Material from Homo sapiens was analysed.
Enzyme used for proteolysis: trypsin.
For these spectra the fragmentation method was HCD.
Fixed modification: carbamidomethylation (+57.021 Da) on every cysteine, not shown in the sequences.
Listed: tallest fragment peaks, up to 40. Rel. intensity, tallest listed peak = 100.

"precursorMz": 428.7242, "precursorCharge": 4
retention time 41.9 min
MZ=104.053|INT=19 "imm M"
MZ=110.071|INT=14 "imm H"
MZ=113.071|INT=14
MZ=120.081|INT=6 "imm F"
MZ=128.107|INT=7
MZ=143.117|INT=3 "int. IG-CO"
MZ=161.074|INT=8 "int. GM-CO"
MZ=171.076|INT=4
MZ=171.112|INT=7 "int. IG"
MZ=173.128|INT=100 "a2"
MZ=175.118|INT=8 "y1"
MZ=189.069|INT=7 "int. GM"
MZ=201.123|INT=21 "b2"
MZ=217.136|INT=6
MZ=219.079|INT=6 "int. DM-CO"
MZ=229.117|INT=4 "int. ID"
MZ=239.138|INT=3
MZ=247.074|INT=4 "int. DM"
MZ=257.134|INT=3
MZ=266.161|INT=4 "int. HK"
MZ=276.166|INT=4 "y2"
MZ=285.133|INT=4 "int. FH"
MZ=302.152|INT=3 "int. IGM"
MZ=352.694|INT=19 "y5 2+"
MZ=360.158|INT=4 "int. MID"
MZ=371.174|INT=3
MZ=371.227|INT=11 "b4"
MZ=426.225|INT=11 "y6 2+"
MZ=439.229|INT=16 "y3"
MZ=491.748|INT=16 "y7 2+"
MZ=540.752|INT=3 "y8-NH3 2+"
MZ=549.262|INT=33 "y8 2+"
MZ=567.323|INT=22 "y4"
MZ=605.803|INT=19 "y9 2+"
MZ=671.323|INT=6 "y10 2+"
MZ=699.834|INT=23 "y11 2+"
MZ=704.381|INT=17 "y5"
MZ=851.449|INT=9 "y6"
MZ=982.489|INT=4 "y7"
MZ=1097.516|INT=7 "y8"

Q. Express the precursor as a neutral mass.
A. Using (m/z − 1.00728) × 4, the mass is 1710.868 Da.

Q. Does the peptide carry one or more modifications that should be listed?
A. The answer is no.

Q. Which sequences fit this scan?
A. SIIGMIDMFHKYTR
Confidence: very high

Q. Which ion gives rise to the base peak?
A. m/z 173.128 is assigned as a2, that is, the first 2 residues (SI), charge 1+, minus CO.

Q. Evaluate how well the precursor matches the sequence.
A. Expected m/z 428.7219; deviation +5.3 ppm.